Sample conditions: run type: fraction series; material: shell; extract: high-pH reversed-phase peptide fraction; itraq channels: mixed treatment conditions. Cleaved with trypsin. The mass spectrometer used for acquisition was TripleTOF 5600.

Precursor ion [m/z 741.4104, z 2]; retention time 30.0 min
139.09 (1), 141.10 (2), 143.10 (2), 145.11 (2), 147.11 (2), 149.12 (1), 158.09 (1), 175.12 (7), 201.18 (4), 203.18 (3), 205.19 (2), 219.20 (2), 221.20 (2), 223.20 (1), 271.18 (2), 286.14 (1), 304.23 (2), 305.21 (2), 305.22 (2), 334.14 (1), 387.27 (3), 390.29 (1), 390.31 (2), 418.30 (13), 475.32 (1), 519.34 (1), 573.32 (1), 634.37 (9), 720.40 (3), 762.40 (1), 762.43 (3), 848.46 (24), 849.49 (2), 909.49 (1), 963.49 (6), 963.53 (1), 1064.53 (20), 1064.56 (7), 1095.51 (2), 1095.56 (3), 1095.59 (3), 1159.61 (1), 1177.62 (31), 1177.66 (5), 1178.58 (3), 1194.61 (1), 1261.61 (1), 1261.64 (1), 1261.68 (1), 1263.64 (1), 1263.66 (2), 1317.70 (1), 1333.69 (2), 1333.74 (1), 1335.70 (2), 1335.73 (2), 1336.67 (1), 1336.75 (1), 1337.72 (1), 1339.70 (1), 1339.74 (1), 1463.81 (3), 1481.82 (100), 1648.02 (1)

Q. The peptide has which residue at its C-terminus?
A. Arginine, R.

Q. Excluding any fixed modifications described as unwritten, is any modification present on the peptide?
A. Yes, the peptide is modified: an iTRAQ 8-plex tag on the N-terminus.

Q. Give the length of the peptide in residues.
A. The peptide has 11 residues.

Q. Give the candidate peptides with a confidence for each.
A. {"[iTRAQ8plex]-LTDGAFGEVLR": "99%"}

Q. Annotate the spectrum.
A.
175.12: y1 +R
387.27: y3 +VL
573.32: y5 +GE
720.40: y6 +F
848.46: y8 +GA
963.49: y9 +D
1064.53: y10 +T
418.30: b1 +[iTRAQ8plex]-L
519.34: b2 +T
634.37: b3 +D
762.43: b5 +GA
909.49: b6 +F
1095.56: b8 +GE
158.09: y1-NH3
271.18: y2-NH3
390.31: a1
1481.82: precursor
334.14: internal FGE

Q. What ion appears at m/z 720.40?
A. m/z 720.40 is identified as y6, representing the last 6 residues (FGEVLR), charge 1+.